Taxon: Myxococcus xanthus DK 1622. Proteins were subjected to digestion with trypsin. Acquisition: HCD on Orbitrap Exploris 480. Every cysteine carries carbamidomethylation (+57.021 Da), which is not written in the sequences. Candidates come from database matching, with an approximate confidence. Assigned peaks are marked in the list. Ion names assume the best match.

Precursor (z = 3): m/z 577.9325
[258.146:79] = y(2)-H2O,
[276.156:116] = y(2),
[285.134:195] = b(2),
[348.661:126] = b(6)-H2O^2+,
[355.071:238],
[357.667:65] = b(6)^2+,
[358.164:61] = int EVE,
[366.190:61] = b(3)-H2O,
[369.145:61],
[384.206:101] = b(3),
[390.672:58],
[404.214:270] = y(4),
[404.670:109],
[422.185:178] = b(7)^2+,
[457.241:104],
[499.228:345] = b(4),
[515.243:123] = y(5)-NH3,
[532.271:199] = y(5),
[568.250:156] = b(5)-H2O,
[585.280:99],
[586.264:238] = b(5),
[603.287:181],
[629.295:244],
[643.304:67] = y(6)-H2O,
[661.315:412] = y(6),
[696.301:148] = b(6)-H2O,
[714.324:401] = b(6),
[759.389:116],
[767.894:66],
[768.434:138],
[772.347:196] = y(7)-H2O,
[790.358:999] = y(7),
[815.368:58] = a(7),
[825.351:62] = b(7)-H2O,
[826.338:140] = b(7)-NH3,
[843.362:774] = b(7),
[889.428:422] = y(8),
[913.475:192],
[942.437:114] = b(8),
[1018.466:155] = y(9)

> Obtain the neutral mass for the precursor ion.
A neutral mass of 1730.776 Da follows from (m/z − 1.00728) × 3.

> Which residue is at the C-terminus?
Lysine, i.e. K.

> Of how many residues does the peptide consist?
15 residues long.

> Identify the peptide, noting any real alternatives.
1. HFVDSQEVEEQGAEK 99%

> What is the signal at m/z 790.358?
The identity of the m/z 790.358 peak is y(7): the last 7 residues (EEQGAEK), charge 1+.

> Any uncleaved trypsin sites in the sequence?
Zero missed sites.

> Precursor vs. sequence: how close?
Expected m/z 577.9322; deviation +0.5 ppm.